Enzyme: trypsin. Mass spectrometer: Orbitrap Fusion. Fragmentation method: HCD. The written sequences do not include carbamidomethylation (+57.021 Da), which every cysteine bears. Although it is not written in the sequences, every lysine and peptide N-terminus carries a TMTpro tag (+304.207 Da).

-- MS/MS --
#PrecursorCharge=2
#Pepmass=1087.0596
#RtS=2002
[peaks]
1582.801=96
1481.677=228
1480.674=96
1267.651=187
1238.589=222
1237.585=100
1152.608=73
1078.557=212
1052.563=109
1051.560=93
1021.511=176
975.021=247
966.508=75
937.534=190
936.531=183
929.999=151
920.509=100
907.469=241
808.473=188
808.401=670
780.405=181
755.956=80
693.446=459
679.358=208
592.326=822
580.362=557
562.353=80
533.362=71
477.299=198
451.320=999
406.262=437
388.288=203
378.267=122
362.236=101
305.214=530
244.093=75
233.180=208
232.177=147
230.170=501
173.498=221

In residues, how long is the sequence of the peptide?
Its length is 14 residues.

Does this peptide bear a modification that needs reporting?
No modifications to list.

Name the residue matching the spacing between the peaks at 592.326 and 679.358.
The gap amounts to 87.032; the matching residue is serine (S) at residue mass 87.032.

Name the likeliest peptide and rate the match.
TADSEVNTDQDIEK - 0.99

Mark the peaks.
451.320 is y1; 592.326 is b3; 808.401 is b5; 580.362 is y2; 305.214 is whole tag; 693.446 is y3; 406.262 is b1; 907.469 is b6; 679.358 is b4; 477.299 is b2; 937.534 is y5 isotope; 808.473 is y4; 936.531 is y5; 780.405 is a5; 1021.511 is b7; 378.267 is a1; 1052.563 is y6 isotope; 1237.585 is b9; 1480.674 is b11; 1051.560 is y6; 562.353 is y2-H2O; 244.093 is internal-DQ; 1152.608 is y7

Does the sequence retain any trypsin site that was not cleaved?
The peptide contains none.

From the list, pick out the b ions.
b1, b2, b3, b4, b5, b6, b7, b9 and b11.

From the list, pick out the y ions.
y1, y2, y3, y4, y5, y6 and y7.

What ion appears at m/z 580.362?
m/z 580.362 is y2: the last 2 residues (EK), charge 1+.